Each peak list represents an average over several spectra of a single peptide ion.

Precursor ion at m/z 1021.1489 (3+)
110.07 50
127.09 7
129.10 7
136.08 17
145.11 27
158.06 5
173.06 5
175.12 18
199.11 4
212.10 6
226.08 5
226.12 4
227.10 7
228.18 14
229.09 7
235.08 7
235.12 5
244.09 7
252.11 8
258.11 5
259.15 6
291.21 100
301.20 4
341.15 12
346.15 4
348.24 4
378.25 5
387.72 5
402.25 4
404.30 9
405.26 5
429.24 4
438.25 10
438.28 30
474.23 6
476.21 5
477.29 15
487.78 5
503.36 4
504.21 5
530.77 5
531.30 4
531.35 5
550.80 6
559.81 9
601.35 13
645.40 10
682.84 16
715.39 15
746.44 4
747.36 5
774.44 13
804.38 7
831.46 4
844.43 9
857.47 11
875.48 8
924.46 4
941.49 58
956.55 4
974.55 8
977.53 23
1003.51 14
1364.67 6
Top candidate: [+144.1021]-NK[+144.1021]NETVSGMDENFDNHPENYFK[+144.1021], 99%
Mods: an iTRAQ 4-plex tag on the N-terminus, an iTRAQ 4-plex tag on K2 and an iTRAQ 4-plex tag on K22
Intensity explained: 73%
Cleavages seen: 17 of 21
Protein: Merozoite surface protein 9 (MSP9, Q8I5D2)
Species: Plasmodium falciparum
Labelled peaks: {"291.21": "y1 +K[+144.1021]", "438.28": "y2 +F", "601.35": "y3 +Y", "715.39": "y4 +N", "844.43": "y5 +E", "941.49": "y6 +P", "259.15": "b1 +[+144.1021]-N", "531.35": "b2 +K[+144.1021]", "645.40": "b3 +N", "774.44": "b4 +E", "387.72": "b4^2", "875.48": "b5 +T", "438.25": "b5^2", "974.55": "b6 +V", "487.78": "b6^2", "531.30": "b7^2 +S", "559.81": "b8^2 +G", "1364.67": "b10 +MD", "682.84": "b10^2", "747.36": "b11^2 +E", "804.38": "b12^2 +N", "924.46": "y6-NH3", "530.77": "y7-H2O^2", "857.47": "b5-H2O", "429.24": "b5-H2O^2", "956.55": "b6-H2O", "550.80": "b8-H2O^2", "746.44": "a4", "199.11": "int PE-CO", "226.08": "int NE-H2O", "227.10": "int PE", "235.12": "int HP", "244.09": "int NE", "252.11": "int NH", "341.15": "int PEN", "504.21": "int PENY", "110.07": "immonium H", "136.08": "immonium Y", "145.11": "cleaved tag"}

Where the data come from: The origin of the sample is Plasmodium falciparum. Ions fragmented via HCD.